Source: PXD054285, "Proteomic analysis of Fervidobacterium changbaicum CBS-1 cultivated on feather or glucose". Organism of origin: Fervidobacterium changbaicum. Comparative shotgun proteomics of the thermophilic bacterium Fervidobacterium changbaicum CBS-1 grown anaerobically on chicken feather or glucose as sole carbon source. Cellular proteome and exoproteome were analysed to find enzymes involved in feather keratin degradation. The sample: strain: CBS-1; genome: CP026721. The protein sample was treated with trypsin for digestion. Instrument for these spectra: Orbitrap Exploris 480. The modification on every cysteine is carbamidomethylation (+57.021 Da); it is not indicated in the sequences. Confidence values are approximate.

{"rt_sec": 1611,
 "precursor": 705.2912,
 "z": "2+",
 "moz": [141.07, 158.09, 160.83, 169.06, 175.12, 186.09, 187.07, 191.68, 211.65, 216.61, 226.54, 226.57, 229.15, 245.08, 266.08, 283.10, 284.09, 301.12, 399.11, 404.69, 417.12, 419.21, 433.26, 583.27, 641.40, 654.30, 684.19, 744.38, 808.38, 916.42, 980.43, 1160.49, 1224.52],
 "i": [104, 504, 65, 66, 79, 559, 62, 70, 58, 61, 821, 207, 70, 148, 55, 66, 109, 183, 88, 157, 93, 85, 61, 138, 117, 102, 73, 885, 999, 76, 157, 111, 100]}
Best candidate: NADEGDPGAFM(ox)NR
Match probability: 0.99
Other contenders: none
Modifications: oxidation on M11; Chemical formula: C56H84N18O23S; Error: +0.1 ppm; Matched intensity: 68%; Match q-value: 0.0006; From protein: 4Fe-4S dicluster domain-containing protein (CBS1_01715, A0ABX5QUE9); Species: Fervidobacterium changbaicum; Observed mass: 1408.568 Da; Specificity: one end was not made by the enzyme
Peak identities: 158.09 (a2); 169.06 (b2-NH3); 175.12 (y1); 186.09 (b2); 187.07 (int(AD)); 245.08 (int(DE)); 283.10 (b3-H2O); 284.09 (b3-NH3); 301.12 (b3); 404.69 (y7^2+); 417.12 (int(DEGD)); 583.27 (y4); 654.30 (y5); 744.38 (y7-CH4SO); 808.38 (y7); 980.43 (y9); 1160.49 (y11-CH4SO)